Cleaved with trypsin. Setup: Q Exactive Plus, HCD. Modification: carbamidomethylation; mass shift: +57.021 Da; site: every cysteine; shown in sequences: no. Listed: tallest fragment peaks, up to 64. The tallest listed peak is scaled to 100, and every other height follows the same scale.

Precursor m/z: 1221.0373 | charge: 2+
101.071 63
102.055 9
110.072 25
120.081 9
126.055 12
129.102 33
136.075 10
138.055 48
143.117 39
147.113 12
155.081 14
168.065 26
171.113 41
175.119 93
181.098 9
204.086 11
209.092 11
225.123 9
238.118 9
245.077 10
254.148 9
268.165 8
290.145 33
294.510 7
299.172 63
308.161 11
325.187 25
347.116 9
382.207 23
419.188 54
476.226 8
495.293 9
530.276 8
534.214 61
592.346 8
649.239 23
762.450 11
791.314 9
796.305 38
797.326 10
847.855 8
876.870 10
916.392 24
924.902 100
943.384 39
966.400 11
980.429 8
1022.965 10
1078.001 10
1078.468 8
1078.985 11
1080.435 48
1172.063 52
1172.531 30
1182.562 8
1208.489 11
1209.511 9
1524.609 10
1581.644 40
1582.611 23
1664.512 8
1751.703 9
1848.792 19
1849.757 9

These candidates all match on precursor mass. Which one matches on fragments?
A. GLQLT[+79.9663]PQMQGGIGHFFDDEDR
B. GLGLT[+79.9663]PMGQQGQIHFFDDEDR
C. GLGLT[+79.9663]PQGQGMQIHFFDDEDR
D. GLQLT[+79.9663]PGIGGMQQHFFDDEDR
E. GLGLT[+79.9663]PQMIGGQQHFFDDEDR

The answer is D. b and y ions that find a matching peak: 12 for A, 9 for B, 10 for C, 17 for D and 11 for E.

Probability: 0.98
Peak labels: 924.902: y16^2, 175.119: y1, 299.172: b3, 101.071: imm. Q, 534.214: y4, 419.188: y3, 1172.063: prec-98^2, 1080.435: y8, 171.113: b2, 1581.644: y13, 943.384: y7, 143.117: a2, 796.305: y6, 290.145: y2, 325.187: internal-PGIG, 110.072: imm. H, 916.392: y16-17^2, 649.239: y5, 382.207: internal-PGIGG, 1848.792: y16, 155.081: internal-PG, 1208.489: y9, 762.450: b8-98, 1022.965: y18-98^2, 245.077: internal-DE, 1524.609: y12, 791.314: y13^2, 120.081: imm. F, 102.055: imm. E, 495.293: b5-98, 268.165: internal-PGI, 847.855: y14^2, 592.346: b6-98